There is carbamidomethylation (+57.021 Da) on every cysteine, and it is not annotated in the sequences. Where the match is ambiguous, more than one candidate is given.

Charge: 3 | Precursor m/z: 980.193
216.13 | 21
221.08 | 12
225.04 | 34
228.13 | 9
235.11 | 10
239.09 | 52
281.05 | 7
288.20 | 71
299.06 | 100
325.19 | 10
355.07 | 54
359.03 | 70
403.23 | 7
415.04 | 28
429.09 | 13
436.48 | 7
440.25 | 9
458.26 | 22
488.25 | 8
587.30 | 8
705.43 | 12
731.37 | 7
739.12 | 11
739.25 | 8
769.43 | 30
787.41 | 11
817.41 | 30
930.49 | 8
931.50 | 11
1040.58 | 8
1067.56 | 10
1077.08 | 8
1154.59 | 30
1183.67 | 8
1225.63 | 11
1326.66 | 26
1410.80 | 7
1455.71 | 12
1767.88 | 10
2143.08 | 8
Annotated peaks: 288.20 -> y2; 403.23 -> y3; 817.41 -> y7; 930.49 -> y8; 1067.56 -> y9; 1154.59 -> y10; 1225.63 -> y11; 1326.66 -> y12; 458.26 -> b4; 587.30 -> b5; 787.41 -> b7; 440.25 -> b4-H2O; 931.50 -> y8 iso1
Suggested sequence: LSKEETVLATVQALQTASHLSQQADLR selected as M+1
Reliability: probable, 85%
Not ruled out: something unlisted, outside chance, 15%
Intensity explained: 31%; Backbone bonds with an ion: 11 of 26; Precursor neutral mass: 2937.557 Da (M+1 peak); Stretches of unproven order: L1-E4, T6-V7, L8-Q15, S21-A24, L26-R27

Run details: Source species: Homo sapiens. For digestion, trypsin was used. Frag. method: HCD.